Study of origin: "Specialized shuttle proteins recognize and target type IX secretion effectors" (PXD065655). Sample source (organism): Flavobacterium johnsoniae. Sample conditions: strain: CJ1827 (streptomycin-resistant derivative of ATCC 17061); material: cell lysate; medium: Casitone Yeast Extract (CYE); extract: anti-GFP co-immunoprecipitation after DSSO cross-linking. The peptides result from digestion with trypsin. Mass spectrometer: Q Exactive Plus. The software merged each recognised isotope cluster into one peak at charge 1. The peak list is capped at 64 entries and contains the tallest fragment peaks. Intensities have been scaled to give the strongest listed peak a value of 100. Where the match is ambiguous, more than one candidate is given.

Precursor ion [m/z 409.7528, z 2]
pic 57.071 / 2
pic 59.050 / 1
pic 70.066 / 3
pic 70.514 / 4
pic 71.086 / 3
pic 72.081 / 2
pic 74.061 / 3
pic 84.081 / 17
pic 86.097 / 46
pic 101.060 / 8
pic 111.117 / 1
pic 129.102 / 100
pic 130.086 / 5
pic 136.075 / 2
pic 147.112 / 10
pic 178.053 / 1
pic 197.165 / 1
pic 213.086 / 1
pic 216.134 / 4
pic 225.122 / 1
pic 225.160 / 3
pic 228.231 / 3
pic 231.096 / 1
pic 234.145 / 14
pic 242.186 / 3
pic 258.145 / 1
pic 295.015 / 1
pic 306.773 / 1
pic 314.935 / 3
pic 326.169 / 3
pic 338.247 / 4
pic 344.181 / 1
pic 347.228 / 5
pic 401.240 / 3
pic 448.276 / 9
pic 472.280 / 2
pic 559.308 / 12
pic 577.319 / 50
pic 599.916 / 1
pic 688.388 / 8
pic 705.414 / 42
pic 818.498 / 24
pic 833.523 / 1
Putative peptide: LKETLSK (confidence 90%)
Precursor mass error: +0.2 ppm | Explained intensity: 89% | Bond coverage: 6 of 6 | Measured neutral mass: 817.491 Da | Order not shown by the fragments: none
Peak assignments:
74.061 immonium T
84.081 immonium K-NH3
86.097 immonium L/I
129.102 y(1)-H2O
130.086 y(1)-NH3
147.112 y(1)
213.086 internal ET-H2O
216.134 y(2)-H2O
225.160 b(2)-NH3
231.096 internal ET
234.145 y(2)
242.186 b(2)
258.145 internal KE
326.169 internal ETL-H2O
344.181 internal ETL
347.228 y(3)
401.240 p-NH3++
448.276 y(4)
472.280 b(4)
559.308 y(5)-H2O
577.319 y(5)
688.388 y(6)-NH3
705.414 y(6)
818.498 p